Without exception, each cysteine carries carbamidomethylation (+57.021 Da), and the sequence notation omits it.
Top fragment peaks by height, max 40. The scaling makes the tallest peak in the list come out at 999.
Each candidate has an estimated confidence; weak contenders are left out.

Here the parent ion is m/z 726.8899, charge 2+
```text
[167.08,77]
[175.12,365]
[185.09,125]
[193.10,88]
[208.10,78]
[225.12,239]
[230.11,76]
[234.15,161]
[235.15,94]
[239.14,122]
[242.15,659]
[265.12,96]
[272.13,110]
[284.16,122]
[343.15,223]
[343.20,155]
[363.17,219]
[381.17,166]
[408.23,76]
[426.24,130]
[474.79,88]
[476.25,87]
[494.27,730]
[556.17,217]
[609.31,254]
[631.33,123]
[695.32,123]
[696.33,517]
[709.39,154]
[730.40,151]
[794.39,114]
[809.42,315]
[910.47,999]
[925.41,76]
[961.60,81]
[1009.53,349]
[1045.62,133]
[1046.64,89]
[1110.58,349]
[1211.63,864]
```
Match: LQTTVTLSN[Deamidated]GYVR - 0.99
Modified residues: deamidation on N9
Chemical formula: C63H105N17O22
Monoisotopic mass: 1451.7620 Da
Protein: Aminopeptidase (101736750, I3VR76)
Position in protein: 199-211
Species: Bombyx mori
Precursor neutral mass: 1451.765 Da
Stretches of unproven order: L1-Q2, G10-V12
Explained peaks:
```text
[167.08,77] "?"
[175.12,365] "y1+"
[185.09,125] "?"
[193.10,88] "?"
[208.10,78] "?"
[225.12,239] "b2-NH3+"
[230.11,76] "QT internal"
[234.15,161] "?"
[235.15,94] "?"
[239.14,122] "?"
[242.15,659] "b2+"
[265.12,96] "?"
[272.13,110] "?"
[284.16,122] "?"
[343.15,223] "?"
[343.20,155] "b3+"
[363.17,219] "?"
[381.17,166] "?"
[408.23,76] "?"
[426.24,130] "b4-H2O+"
[474.79,88] "?"
[476.25,87] "?"
[494.27,730] "y4+"
[556.17,217] "?"
[609.31,254] "y5+"
[631.33,123] "?"
[695.32,123] "?"
[696.33,517] "y6+"
[709.39,154] "?"
[730.40,151] "?"
[794.39,114] "?"
[809.42,315] "y7+"
[910.47,999] "y8+"
[925.41,76] "?"
[961.60,81] "?"
[1009.53,349] "y9+"
[1045.62,133] "?"
[1046.64,89] "?"
[1110.58,349] "y10+"
[1211.63,864] "y11+"
```

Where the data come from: This one is from Bombyx mori. Experimental condition: material: whole animal; time: pupa, day 3 post-pupation; stage: pupa. Cleavage enzyme: trypsin. MS2 spectra: HCD, acquired on Orbitrap Exploris 480.